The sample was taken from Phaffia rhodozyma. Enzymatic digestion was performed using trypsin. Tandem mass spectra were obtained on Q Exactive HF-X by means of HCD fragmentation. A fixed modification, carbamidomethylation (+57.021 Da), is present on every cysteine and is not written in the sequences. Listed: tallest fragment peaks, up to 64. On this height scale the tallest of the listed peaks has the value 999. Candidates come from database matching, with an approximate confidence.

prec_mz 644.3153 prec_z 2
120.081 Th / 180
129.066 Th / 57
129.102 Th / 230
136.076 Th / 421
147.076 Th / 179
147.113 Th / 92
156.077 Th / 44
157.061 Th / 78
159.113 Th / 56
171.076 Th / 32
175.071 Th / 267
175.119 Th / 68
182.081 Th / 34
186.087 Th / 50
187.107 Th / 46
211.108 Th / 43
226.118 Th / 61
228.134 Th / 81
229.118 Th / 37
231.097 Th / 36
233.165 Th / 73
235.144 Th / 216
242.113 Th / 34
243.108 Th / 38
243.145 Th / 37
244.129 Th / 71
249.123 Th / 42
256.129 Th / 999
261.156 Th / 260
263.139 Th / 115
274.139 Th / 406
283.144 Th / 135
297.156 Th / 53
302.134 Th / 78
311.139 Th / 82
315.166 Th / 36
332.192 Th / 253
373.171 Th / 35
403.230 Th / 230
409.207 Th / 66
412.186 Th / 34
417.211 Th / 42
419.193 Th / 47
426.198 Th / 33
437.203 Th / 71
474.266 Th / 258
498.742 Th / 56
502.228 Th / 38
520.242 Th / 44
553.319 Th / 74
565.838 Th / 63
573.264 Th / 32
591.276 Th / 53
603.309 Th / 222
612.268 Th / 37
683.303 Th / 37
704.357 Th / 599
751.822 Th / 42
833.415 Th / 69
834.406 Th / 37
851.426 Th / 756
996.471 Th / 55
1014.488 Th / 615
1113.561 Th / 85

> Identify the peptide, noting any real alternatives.
SSVYFTEAAANK, 99%

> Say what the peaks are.
120.081: Imm-F; 129.102: y1-H2O; 136.076: Imm-Y; 147.076: a2; 147.113: y1; 157.061: b2-H2O; 159.113: int SV-CO; 175.071: b2; 186.087: int AN; 187.107: int SV; 231.097: int TE; 235.144: int VY-CO; 243.145: y2-H2O; 244.129: y2-NH3; 249.123: int FT; 256.129: b3-H2O; 261.156: y2; 263.139: int VY; 274.139: b3; 283.144: int YF-CO; 302.134: int TEA; 311.139: int YF; 315.166: y3-NH3; 332.192: y3; 373.171: int TEAA; 403.230: y4; 409.207: a4; 412.186: int YFT; 417.211: y8-H2O 2+; 419.193: b4-H2O; 437.203: b4; 474.266: y5; 498.742: y9-H2O 2+; 603.309: y6; 704.357: y7; 833.415: y8-H2O; 834.406: y8-NH3; 851.426: y8; 996.471: y9-H2O; 1014.488: y9; 1113.561: y10

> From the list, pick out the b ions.
b2, b3 and b4.